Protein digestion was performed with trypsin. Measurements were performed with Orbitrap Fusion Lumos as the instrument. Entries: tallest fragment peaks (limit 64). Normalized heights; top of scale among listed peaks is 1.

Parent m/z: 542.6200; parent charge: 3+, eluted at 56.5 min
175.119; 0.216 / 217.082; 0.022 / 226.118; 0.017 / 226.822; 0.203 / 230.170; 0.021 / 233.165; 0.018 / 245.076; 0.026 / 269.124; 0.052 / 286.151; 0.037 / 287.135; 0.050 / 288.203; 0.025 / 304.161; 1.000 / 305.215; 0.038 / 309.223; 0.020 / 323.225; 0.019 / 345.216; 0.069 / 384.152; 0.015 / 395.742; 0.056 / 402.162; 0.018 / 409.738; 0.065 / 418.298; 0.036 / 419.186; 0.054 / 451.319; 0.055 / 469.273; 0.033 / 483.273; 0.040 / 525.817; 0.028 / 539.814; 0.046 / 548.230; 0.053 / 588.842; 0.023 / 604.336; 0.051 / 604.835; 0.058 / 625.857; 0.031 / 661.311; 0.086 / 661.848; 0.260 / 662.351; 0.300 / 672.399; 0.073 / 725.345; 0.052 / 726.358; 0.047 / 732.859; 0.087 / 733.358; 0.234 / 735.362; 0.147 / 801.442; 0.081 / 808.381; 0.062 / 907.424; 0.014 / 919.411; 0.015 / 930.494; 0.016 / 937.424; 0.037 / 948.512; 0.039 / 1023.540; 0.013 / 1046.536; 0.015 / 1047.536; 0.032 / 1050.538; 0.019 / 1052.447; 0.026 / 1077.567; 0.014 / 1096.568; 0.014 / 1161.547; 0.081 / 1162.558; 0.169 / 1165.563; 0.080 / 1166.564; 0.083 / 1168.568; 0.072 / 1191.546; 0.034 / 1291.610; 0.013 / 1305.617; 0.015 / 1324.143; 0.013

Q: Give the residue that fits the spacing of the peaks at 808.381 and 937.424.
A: The distance between the peaks is 129.043, which fits the residue mass of glutamate (E), 129.043.

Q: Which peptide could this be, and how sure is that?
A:
1) [TMTpro]-LRDEFLEDER, 0.99

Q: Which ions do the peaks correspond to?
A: 175.12 (y1) | 217.08 (DE-CO internal) | 245.08 (DE internal) | 286.15 (y2-H2O) | 287.14 (y2-NH3) | 304.16 (y2) | 305.22 (cleaved tag) | 345.22 (b3²⁺) | 402.16 (y3-NH3) | 409.74 (b4²⁺) | 418.30 (b1) | 419.19 (y3) | 483.27 (b5²⁺) | 539.81 (b6²⁺) | 548.23 (y4) | 604.34 (b7²⁺) | 604.84 (b7²⁺ M+1) | 661.31 (y5) | 661.85 (b8²⁺) | 662.35 (b8²⁺ M+1) | 672.40 (b3-NH3) | 801.44 (b4-NH3) | 808.38 (y6) | 919.41 (y7-H2O) | 937.42 (y7) | 948.51 (b5-NH3) | 1052.45 (y8)

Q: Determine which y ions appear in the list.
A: y1, y2, y3, y4, y5, y6, y7 and y8.

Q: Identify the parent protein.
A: Putative oxidoreductase (Bd0037, Q6MRN8), residues 57 to 66.

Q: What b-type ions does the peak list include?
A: b1, b3, b4, b5, b6, b7 and b8.